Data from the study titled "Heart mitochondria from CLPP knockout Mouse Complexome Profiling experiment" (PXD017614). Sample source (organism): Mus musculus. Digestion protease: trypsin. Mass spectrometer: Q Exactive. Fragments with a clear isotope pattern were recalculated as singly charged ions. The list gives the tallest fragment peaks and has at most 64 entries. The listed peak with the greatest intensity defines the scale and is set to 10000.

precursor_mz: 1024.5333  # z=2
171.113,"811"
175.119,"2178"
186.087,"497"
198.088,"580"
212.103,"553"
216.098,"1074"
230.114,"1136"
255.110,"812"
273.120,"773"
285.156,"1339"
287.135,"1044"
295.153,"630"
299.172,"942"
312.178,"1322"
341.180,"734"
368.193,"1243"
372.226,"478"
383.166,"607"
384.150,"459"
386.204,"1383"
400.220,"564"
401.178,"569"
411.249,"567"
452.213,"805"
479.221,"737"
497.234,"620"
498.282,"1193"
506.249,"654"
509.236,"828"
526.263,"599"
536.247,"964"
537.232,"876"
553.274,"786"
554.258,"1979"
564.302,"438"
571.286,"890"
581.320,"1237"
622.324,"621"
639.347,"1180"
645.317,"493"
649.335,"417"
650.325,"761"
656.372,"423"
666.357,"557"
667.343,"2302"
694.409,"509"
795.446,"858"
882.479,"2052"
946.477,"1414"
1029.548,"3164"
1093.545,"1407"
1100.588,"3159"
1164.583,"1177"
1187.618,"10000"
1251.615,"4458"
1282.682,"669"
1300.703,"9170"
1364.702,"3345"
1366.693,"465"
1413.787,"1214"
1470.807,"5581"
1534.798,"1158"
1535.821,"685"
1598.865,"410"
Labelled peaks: {"1187.62": "y11-CH4SO", "1300.70": "y12-CH4SO", "1470.81": "y14-CH4SO", "1251.62": "y11", "1364.70": "y12", "1029.55": "y9-CH4SO", "1100.59": "y10-CH4SO", "667.34": "b7-NH3", "175.12": "y1", "882.48": "y8-CH4SO", "554.26": "b6-NH3", "946.48": "y8", "1093.55": "y9", "386.20": "b4", "285.16": "b3", "312.18": "y2", "368.19": "b4-H2O", "581.32": "y5-CH4SO", "1413.79": "y13-CH4SO", "498.28": "y4", "1164.58": "y10", "1534.80": "y14", "287.14": "internal TQG", "299.17": "internal QGI", "571.29": "b6", "795.45": "y7-CH4SO", "255.11": "internal GNT-H2O", "171.11": "b2", "553.27": "b6-H2O", "273.12": "internal GNT", "295.15": "y2-NH3", "497.23": "b5-NH3", "401.18": "internal GNTQ", "411.25": "y3", "400.22": "internal TQGI", "666.36": "b7-H2O", "645.32": "y5", "1598.87": "y15-CH4SO"}
Sequence: LGNTQGIISAFSTIM[Oxidation]SVHR
Posterior probability: 99%
Modified residues: oxidation on M15
Precursor mass error: -0.0 ppm
Explained intensity: 80%
Backbone bonds with an ion: 15 of 18
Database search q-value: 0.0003
From protein: ATP synthase peripheral stalk subunit OSCP, mitochondrial (Atp5po, Q9DB20)
Neutral mass: 2047.052 Da
Stretches of unproven order: L1-G2, S12-I14